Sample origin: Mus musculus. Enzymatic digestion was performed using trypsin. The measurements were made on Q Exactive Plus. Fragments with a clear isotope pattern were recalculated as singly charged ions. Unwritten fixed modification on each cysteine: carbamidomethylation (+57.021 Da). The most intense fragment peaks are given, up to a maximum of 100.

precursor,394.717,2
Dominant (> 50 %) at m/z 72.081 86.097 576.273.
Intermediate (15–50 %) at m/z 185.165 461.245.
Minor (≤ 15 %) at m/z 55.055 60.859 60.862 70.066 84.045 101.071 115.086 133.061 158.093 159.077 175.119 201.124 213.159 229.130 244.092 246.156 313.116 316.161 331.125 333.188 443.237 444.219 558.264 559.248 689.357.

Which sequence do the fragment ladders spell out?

A neutral mass of 787.419 Da follows from the precursor at m/z 394.717 with charge 2+.

y series, reading in from the C-terminus, initial value water plus a proton (19.018):
y1 175.119: +156.101 = R
y2 246.156: +71.037 = A
y3 333.188: +87.032 = S
y4 461.245: +128.057 = Q
y5 576.273: +115.028 = D
y6 689.357: +113.084 = L/I
MH+ exceeds the last y ion by 99.07, corresponding to V

The peptide in the match is VLDQSAR, at 787.419 Da by calculation. Telling L from I takes more than these masses.

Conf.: firm, 99%
Peak labels: 72.081 [immonium V] | 86.097 [immonium L/I] | 576.273 [y5] | 185.165 [a2] | 461.245 [y4] | 689.357 [y6] | 175.119 [y1] | 213.159 [b2] | 333.188 [y3] | 444.219 [y4-NH3] | 158.093 [y1-NH3] | 316.161 [y3-NH3] | 244.092 [int. DQ] | 101.071 [immonium Q] | 246.156 [y2] | 443.237 [y4-H2O] | 559.248 [y5-NH3] | 84.045 [immonium Q-NH3] | 313.116 [int. DQS-H2O] | 229.130 [y2-NH3] | 558.264 [y5-H2O] | 331.125 [int. DQS] | 159.077 [int. SA]